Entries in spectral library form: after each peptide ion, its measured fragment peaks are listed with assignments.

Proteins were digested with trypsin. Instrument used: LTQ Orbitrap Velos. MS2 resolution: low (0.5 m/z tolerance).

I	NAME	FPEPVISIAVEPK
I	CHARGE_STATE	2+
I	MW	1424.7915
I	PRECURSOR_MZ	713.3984
idx	m/e	Rel. Int.	label
1	1052.61	999	y10
2	1053.57	506
3	743.46	369	y7
4	695.45	306
5	640.02	279	y12^2
6	1182.61	263	b11
7	374.19	223	b3
8	701.42	220
9	856.51	204	y8
10	694.55	202
11	1181.62	199	y11
12	699.39	190
13	696.40	165
14	543.33	149	y5
15	526.73	140	y10^2
16	700.32	132
17	656.39	132	y6
18	692.60	127
19	655.06	125
20	744.51	125	y7 iso1
21	683.46	124	b6
22	693.72	121
23	778.45	121
24	703.51	116
25	772.08	112
26	663.68	112
27	687.15	103
28	773.00	101
29	244.14	100	y2
30	809.69	100
31	632.30	98
32	810.55	98
33	698.31	97
34	857.51	96	y8 iso1
35	702.60	95
36	682.64	92
37	667.52	91
38	658.57	90
39	1051.96	90
40	774.57	90
//
Estimated confidence: 99%